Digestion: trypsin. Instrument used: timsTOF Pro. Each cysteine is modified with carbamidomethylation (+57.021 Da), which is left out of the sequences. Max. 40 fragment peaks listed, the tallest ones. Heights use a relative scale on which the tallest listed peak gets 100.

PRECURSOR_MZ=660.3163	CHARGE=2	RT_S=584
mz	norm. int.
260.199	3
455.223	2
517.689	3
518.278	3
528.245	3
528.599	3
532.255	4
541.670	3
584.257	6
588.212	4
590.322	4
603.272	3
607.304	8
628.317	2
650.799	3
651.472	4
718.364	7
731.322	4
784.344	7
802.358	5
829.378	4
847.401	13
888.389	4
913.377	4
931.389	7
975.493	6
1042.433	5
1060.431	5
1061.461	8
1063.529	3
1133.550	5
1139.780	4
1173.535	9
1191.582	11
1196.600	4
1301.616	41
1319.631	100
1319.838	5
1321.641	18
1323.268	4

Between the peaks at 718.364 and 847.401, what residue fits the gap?
The gap comes to 129.037. The residue that fits is glutamate (E), residue mass 129.043.

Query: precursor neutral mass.
1318.618 Da [(m/z − 1.00728) × 2].

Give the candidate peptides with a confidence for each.
  EGASKEEAEELK [very high, 99%]

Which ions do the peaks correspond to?
y2 260.20
b5-H2O 455.22
y4 518.28
b6-H2O 584.26
y6 718.36
b7 731.32
b8-H2O 784.34
b8 802.36
y7-H2O 829.38
y7 847.40
b9-H2O 913.38
b9 931.39
y8 975.49
b10-H2O 1042.43
b10 1060.43
y10 1133.55
b11 1173.54
parent 1319.63

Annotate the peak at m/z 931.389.
Ion: b9. m/z: 931.389. Corresponds to the first 9 residues (EGASKEEAE), charge 1+.

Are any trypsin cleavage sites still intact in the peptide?
The chain stayed uncut after K5, which makes 1.

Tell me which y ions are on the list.
y2, y4, y6, y7, y8 and y10.

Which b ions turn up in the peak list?
b7, b8, b9, b10 and b11.